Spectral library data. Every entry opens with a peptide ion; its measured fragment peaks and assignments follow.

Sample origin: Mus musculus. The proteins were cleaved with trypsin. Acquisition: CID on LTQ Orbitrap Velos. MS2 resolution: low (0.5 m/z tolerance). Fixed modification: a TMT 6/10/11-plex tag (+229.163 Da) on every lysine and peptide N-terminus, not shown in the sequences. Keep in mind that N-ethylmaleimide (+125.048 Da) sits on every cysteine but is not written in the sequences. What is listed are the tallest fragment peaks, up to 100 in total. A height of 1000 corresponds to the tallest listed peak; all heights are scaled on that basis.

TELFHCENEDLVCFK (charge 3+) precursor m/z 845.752
376.3=56
409.4=21
429.3=43
523.3=116 (y2+)
524.3=30 (y2+ isotope)
528.5=19
543.5=26
573.4=28 (b3+)
597.2=22
607.8=38 (b7++)
608.5=51
609.7=17
651.3=25
653.0=24
656.0=18
664.7=49
665.4=81
666.4=20
672.4=32
689.7=27
702.6=20
715.5=19
716.5=38
720.5=78
721.4=26
724.6=33
728.3=36
729.2=93 (b9++)
729.9=174
750.6=31
751.3=466 (y3+)
752.3=208 (y3+ isotope)
753.4=28
769.3=18
772.6=18
773.8=19
777.9=90 (b10-H2O++)
778.9=45
779.6=32
787.1=1000 (b10++)
788.0=162
789.2=19
803.6=18
804.6=18
806.6=17
810.8=42
817.1=58
820.5=31
822.8=19
824.0=21
825.2=24
826.5=21
829.2=32
829.9=93
831.0=31
834.7=49
850.4=53 (y4+)
851.5=63
857.5=69 (b5+)
858.4=65
870.8=43
875.8=21
879.1=109
879.9=18
884.2=82
885.0=38
893.2=437 (b12++)
894.0=64
905.2=22
908.7=26
927.0=20
928.3=21
940.7=19
955.6=25
960.2=19
963.4=106 (y5+)
964.6=73 (y5+ isotope)
970.9=19
984.2=21
993.5=19
1007.4=112 (b13++)
1008.1=33
1027.8=22
1038.7=35
1049.5=19
1063.4=17
1066.8=19
1067.7=21
1068.6=31
1078.5=74 (y6+)
1079.5=47 (y6+ isotope)
1080.8=48
1094.8=20
1103.2=20
1200.5=17
1207.8=25
1214.6=24 (b7+)
1218.7=22
1220.5=17
1322.7=25
Confidence in the match: 99%

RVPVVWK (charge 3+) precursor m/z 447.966
159.1=65 (immonium W)
187.2=44
193.7=122 (b1++)
229.3=69
230.2=179
240.7=50
273.1=187
281.7=44
283.2=94
291.6=44
297.3=76
318.8=121
320.1=77
327.3=441
329.3=256
341.1=311 (b4++)
341.9=58
343.0=71
344.1=54
348.0=75
353.7=44
355.6=44
356.9=723
360.2=77
362.2=50
362.8=187
365.3=147
371.7=57
376.2=567 (y1+)
377.0=406
385.3=86
386.2=88 (b1+)
390.9=364 (b5++)
394.8=203
399.0=87
400.4=110
404.0=88
417.8=70
418.9=50
420.4=78
425.4=46
426.5=248
427.5=43
428.4=69
431.3=144
433.0=116
434.0=69
436.3=43
437.1=73
438.5=127
439.2=472
440.2=53
442.2=79
461.8=50
466.2=48
468.3=314
469.8=78
471.0=56
475.3=137
477.4=73
479.0=42
480.4=302
483.9=101 (b6++)
485.3=53 (b2+)
493.1=397
504.2=46
506.1=66
509.8=126
515.4=66
533.2=62
544.0=46
544.9=50
545.5=46
557.0=161
561.5=46
562.3=1000 (y2+)
563.2=88 (y2+ isotope)
572.0=53
584.0=68
585.2=64
590.3=410
591.4=58
592.7=881
593.6=654
594.4=834
595.7=43
598.9=240
599.7=48
646.4=48
655.4=55
661.4=370 (y3+)
662.4=49 (y3+ isotope)
664.4=307
665.4=66
681.5=93 (b4+)
703.3=115
763.5=151
780.5=116 (b5+)
804.4=97
857.5=91 (y5+)
Confidence in the match: 99%

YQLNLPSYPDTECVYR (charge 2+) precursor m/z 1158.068
393.2=57 (b1+)
493.4=29 (a2+)
521.3=100 (b2+)
522.2=36 (b2+ isotope)
606.4=38 (a3+)
634.4=71 (b3+)
657.5=31
665.3=118 (y4+)
720.6=66
748.4=495 (b4+)
749.4=108 (b4+ isotope)
756.5=27
791.6=28
811.4=34
817.4=59
824.1=28
833.5=117 (a5+)
834.6=41
861.5=626 (b5+)
862.4=79 (b5+ isotope)
863.4=42
895.4=449 (y6+)
896.4=112 (y6+ isotope)
897.4=42
939.5=37
969.9=40
1010.5=34 (y7+)
1017.3=32
1030.5=41
1045.5=62 (b7+)
1052.6=37
1068.3=27
1069.3=43
1070.4=37
1071.2=30
1078.7=63
1079.8=150
1080.8=37
1089.5=33 (y8-H2O+)
1093.5=26
1107.5=190 (y8+)
1108.5=87 (y8+ isotope)
1114.3=28
1117.5=39
1119.4=37
1124.0=62
1127.0=50
1128.2=54
1135.8=77
1137.0=58
1140.5=75
1142.4=38
1149.2=119 (parent-H2O++)
1180.5=43
1190.6=72 (b8-H2O+)
1208.6=162 (b8+)
1209.6=71 (b8+ isotope)
1226.6=31
1235.6=35
1243.6=25
1253.7=49
1256.0=47
1270.3=90
1278.2=25
1290.0=29
1301.1=25
1315.7=34
1339.9=38
1357.4=46
1359.6=31
1403.3=40
1418.4=37
1420.7=237 (b10+)
1421.7=103 (b10+ isotope)
1422.7=55
1436.6=39 (y11-H2O+)
1437.5=45 (y11-NH3+)
1454.6=1000 (y11+)
1455.5=298 (y11+ isotope)
1456.5=193
1472.5=30
1489.6=28
1513.8=29
1524.6=29
1558.6=27
1560.6=110
1562.1=42
1563.1=63
1567.6=92 (y12+)
1568.7=29 (y12+ isotope)
1569.7=33
1650.8=41 (b12+)
1681.6=140 (y13+)
1682.6=29 (y13+ isotope)
1683.7=35
1794.8=85 (y14+)
1795.8=50 (y14+ isotope)
1843.1=32
1922.8=32
1956.8=27
Confidence in the match: 99%

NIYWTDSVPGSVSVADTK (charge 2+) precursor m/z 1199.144
429.2=55 (a2+)
457.3=177 (b2+)
458.4=55 (b2+ isotope)
477.4=405 (y2+)
478.4=84 (y2+ isotope)
592.4=142 (y3+ or a3+)
593.4=59
619.7=40
620.4=224 (b3+)
621.3=179
663.3=103 (y4+)
664.4=60
713.4=45
762.5=92 (y5+)
778.4=88 (a4+)
806.4=219 (b4+)
807.5=100 (b4+ isotope)
849.5=154 (y6+)
850.4=100 (y6+ isotope)
863.5=38
879.4=54 (a5+)
907.4=159 (b5+)
908.4=109 (b5+ isotope)
944.7=38
948.6=59 (y7+)
949.6=49
1004.5=52 (b6-H2O+)
1005.8=45
1018.3=38
1021.7=38
1022.5=885 (b6+)
1023.5=684 (b6+ isotope)
1024.5=161
1025.5=56
1033.3=54
1036.4=41
1091.5=439 (b7-H2O+)
1092.5=486 (y9+)
1093.5=105 (y9+ isotope)
1108.7=46
1109.5=385 (b7+)
1110.6=411
1111.4=51
1120.7=47
1122.2=91
1128.0=78
1133.6=53
1145.8=61
1152.1=54
1160.8=48
1162.5=85
1163.5=124
1171.5=83 (y10-H2O+)
1172.6=176 (y10-NH3+)
1173.8=84 (y10-NH3+ isotope)
1174.8=101
1177.6=110
1180.6=142 (a8+)
1181.6=198
1183.0=62
1189.6=971 (y10+)
1190.6=1000
1191.6=156
1208.6=272 (b8+)
1209.5=228 (b8+ isotope)
1210.4=56
1288.8=132 (y11+)
1289.7=91 (y11+ isotope)
1306.6=51
1331.2=59
1343.2=44
1349.7=38
1375.7=497 (y12+)
1376.7=683
1377.8=80
1378.8=55
1388.3=43
1490.8=97 (y13+)
1491.8=136
1531.6=42
1548.6=44
1549.7=54
1574.7=49
1591.8=73 (y14+)
1592.7=239
1593.9=63
1635.8=41 (b13+)
1637.1=40
1735.7=51
1777.9=66 (y15+)
1778.9=176
1779.9=42
1806.9=77
1903.9=60 (b16-NH3+)
1920.9=58 (b16+)
1921.8=333
1922.6=61
1923.9=79 (y16-NH3+)
1940.9=71 (y16+)
1941.9=168
Confidence in the match: 99%

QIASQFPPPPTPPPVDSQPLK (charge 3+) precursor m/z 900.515
452.6=28
471.6=28
490.5=58
502.4=37
542.4=34 (b3+)
549.2=41
552.6=28
560.4=94
585.4=29
586.4=118 (y3+)
605.8=47
608.6=49
654.1=1000 (y10++)
655.1=55
688.6=41
697.7=63
721.5=38
737.1=348 (b12-H2O++)
739.3=72
757.5=243 (b5+)
758.5=38 (b5+ isotope)
768.7=29
775.4=35
793.0=73
796.6=40
801.6=783 (y5+ or y13++)
802.6=213
803.5=31
841.2=52
850.3=154 (y14++)
851.2=36
860.7=76
861.5=61
868.2=70
870.0=49
876.5=102 (a6+)
877.4=74
878.3=45
879.1=52
886.2=88
889.1=187
890.0=106
890.7=32
891.8=71
904.6=260 (b6+)
905.5=82 (b6+ isotope)
911.3=36
920.7=48
941.0=51
952.0=33
972.4=71
977.7=30
979.0=46
983.7=60
984.6=38
997.3=30
999.4=28
1000.5=59
1001.6=70 (b7+)
1002.5=58
1028.3=32
1035.6=85
1037.7=40
1042.6=70
1045.1=37
1048.8=40
1055.7=28
1058.1=75
1059.5=34
1061.4=29
1066.4=32
1070.8=173 (y18-H2O++)
1071.5=52
1072.4=49
1086.3=62
1088.6=29
1089.4=49
1091.0=41
1102.2=29
1141.4=30
1180.4=31
1205.3=29
1209.7=185 (y9+)
1210.6=112 (y9+ isotope)
1211.6=54
1215.4=34
1248.0=33
1257.5=46
1306.6=181 (y10+)
1307.8=124 (y10+ isotope)
1328.7=87
1367.7=49
1371.6=37
1393.7=306 (b11+)
1394.8=360
1395.8=35
1571.8=32
1601.8=34
1602.7=33
1643.7=72
Confidence in the match: 99%